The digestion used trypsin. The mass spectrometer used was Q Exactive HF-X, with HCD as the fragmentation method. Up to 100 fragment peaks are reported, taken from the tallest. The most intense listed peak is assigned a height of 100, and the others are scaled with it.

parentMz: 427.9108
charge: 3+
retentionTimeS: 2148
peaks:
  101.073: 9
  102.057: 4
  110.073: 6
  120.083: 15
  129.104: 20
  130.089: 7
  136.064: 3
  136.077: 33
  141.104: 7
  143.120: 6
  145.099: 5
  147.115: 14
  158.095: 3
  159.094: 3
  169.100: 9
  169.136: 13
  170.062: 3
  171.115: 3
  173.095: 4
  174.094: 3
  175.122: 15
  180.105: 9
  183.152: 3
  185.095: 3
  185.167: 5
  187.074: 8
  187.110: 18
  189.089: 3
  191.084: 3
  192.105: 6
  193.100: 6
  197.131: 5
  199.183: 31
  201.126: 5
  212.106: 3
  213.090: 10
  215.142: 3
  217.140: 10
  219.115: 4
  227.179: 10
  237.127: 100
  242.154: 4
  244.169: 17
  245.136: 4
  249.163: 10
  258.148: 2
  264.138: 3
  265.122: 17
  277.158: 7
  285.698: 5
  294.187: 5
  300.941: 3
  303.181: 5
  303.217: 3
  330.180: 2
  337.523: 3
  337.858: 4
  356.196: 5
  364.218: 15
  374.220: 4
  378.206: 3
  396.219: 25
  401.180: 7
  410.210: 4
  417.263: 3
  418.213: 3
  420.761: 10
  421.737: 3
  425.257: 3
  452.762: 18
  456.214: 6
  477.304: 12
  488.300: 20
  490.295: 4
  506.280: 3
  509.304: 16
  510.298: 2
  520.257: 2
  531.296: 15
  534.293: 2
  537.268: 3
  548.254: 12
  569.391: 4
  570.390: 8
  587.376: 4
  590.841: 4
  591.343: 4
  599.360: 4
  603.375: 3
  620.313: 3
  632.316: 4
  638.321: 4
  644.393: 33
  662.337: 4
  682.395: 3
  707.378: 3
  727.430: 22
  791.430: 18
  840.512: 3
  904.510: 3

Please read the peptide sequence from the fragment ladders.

For the precursor at m/z 427.9108 in charge state 3+, the neutral mass is 1280.711 Da.

y series | from C-terminus | start H2O + H+ (19.018):
y1 175.122: +156.104 = R
y2 303.217: +128.095 = K
y3 417.263: +114.046 = N
y4 488.300: +71.037 = A
y5 587.376: +99.076 = V
y6 644.393: +57.017 = G
y7 791.430: +147.037 = M(+15.99)
y8 904.510: +113.080 = L/I
Taking the last y ion from MH+ leaves 377.21 = an open gap

Stepping through the b ions from the N-terminus, beginning from a proton (1.007):
b2 265.122: +264.115 = maybe T + Y; order not shown
b3 378.206: +113.084 = L/I
b5 638.321: +260.115 = maybe L/I + M(+15.99), or P + Y; order not shown

Partial sequence: <264.115>LLM(+15.99)GVANKR. L = Leu or Ile.

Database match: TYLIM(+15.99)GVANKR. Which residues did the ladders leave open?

Gap 264.115 -> TY (264.111)
The whole peptide comes to 1280.691 Da, against 1280.711 measured.

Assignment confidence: 0.99
Fragment ions: {"136.077": "imm Y", "158.095": "y1-NH3", "175.122": "y1", "237.127": "a2", "265.122": "b2", "294.187": "y5^2", "303.217": "y2", "364.218": "y7-CH4SO^2", "378.206": "b3", "396.219": "y7^2", "417.263": "y3", "420.761": "y8-CH4SO^2", "452.762": "y8^2", "477.304": "y9-CH4SO^2", "488.300": "y4", "509.304": "y9^2", "587.376": "y5", "590.841": "y10^2", "591.343": "y10^2 isotope", "620.313": "b5-H2O", "638.321": "b5", "644.393": "y6", "727.430": "y7-CH4SO", "791.430": "y7", "840.512": "y8-CH4SO", "904.510": "y8"}